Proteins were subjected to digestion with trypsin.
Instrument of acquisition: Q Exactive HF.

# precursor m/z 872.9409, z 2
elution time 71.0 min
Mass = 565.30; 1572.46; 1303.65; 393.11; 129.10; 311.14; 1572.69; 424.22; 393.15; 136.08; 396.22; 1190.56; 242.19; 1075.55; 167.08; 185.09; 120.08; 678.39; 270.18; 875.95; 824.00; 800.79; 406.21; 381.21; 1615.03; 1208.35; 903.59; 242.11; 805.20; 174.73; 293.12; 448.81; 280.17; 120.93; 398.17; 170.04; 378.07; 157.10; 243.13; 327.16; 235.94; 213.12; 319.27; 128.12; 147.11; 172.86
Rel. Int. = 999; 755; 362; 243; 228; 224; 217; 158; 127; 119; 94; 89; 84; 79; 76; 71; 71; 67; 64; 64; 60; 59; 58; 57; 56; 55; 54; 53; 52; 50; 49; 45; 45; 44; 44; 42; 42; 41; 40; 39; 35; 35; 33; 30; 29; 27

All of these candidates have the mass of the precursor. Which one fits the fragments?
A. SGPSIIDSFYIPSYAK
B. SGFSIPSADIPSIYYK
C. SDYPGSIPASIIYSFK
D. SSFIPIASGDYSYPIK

The answer is A.

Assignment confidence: 0.99
Marked peaks: 120.08 (immonium F), 129.10 (y1-H2O), 136.08 (immonium Y), 147.11 (y1), 157.10 (internal-PS-CO), 167.08 (internal-PS-H2O), 185.09 (internal-PS), 242.11 (b3), 311.14 (b4-H2O), 381.21 (y3), 398.17 (internal-SFY), 424.22 (b5-H2O), 565.30 (y5), 678.39 (y6), 1075.55 (y9), 1190.56 (y10), 1303.65 (y11)